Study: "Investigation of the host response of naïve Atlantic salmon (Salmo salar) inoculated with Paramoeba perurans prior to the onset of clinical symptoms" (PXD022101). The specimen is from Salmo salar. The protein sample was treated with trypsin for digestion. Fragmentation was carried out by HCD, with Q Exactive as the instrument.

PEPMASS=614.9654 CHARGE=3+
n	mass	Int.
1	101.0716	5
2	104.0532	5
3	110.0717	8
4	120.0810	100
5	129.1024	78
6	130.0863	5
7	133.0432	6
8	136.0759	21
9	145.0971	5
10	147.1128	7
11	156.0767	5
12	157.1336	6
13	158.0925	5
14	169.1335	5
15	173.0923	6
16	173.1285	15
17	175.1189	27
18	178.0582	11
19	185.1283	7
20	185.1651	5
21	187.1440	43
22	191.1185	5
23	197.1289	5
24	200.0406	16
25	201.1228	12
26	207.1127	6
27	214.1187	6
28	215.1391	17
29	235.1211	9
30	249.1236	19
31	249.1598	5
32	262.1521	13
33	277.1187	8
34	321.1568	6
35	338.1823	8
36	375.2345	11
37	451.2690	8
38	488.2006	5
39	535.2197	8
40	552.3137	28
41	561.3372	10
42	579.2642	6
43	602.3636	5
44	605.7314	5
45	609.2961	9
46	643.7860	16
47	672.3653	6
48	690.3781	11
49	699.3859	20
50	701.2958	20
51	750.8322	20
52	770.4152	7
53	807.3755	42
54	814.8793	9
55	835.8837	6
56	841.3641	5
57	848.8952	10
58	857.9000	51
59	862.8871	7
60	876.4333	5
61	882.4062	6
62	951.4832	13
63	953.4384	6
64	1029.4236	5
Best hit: KTLVDEVC[+57.0215]ADESVLSR with a sodium ion in place of a proton (+21.982 Da) (unlocalised), probability 0.90
Observed mass: 1841.874 Da
Assigned peaks: 175.1189 -> y1 +R | 262.1521 -> y2 +S | 375.2345 -> y3 +L | 561.3372 -> y5 +SV | 690.3781 -> y6 +E | 579.2642 -> y10(2+) | 643.7860 -> y11(2+) +E | 701.2958 -> y12(2+) +D | 750.8322 -> y13(2+) +V | 807.3755 -> y14(2+) +L | 857.9000 -> y15(2+) +T | 158.0925 -> y1-NH3 | 672.3653 -> y6-H2O | 848.8952 -> y15-H2O(2+) | 609.2961 -> precursor-NH3(3+) | 133.0432 -> immonium C(cam)